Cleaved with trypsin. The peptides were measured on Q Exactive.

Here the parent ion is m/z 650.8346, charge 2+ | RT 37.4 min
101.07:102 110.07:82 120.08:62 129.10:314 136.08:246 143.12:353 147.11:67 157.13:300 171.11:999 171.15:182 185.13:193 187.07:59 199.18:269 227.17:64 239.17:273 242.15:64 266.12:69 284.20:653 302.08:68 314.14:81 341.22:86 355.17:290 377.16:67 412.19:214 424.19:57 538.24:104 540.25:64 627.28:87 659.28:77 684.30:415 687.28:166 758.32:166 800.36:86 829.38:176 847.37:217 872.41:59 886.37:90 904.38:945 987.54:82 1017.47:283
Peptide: VAIIGYGSQGHAQ, probability 99%
Modified residues: none
Formula: C57H89N17O18
Precursor mass error: -1.9 ppm
Intensity explained: 74%
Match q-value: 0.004
Precursor neutral mass: 1299.655 Da
Order taken from the database: V1-A2, H11-Q13
Fragment ions:
101.07 102 imm. Q
110.07 82 imm. H
120.08 62 n/a
129.10 314 n/a
136.08 246 imm. Y
143.12 353 a2
147.11 67 n/a
157.13 300 internal-AI-CO
171.11 999 b2
171.15 182 n/a
185.13 193 internal-AI
187.07 59 n/a
199.18 269 internal-II-CO
227.17 64 internal-II
239.17 273 n/a
242.15 64 n/a
266.12 69 internal-GHA
284.20 653 b3
302.08 68 n/a
314.14 81 y6^2+
341.22 86 n/a
355.17 290 y3
377.16 67 n/a
412.19 214 y4
424.19 57 y8^2+
538.24 104 n/a
540.25 64 y5
627.28 87 y6
659.28 77 n/a
684.30 415 y7
687.28 166 n/a
758.32 166 n/a
800.36 86 n/a
829.38 176 n/a
847.37 217 y8
872.41 59 n/a
886.37 90 y9-H2O
904.38 945 y9
987.54 82 n/a
1017.47 283 y10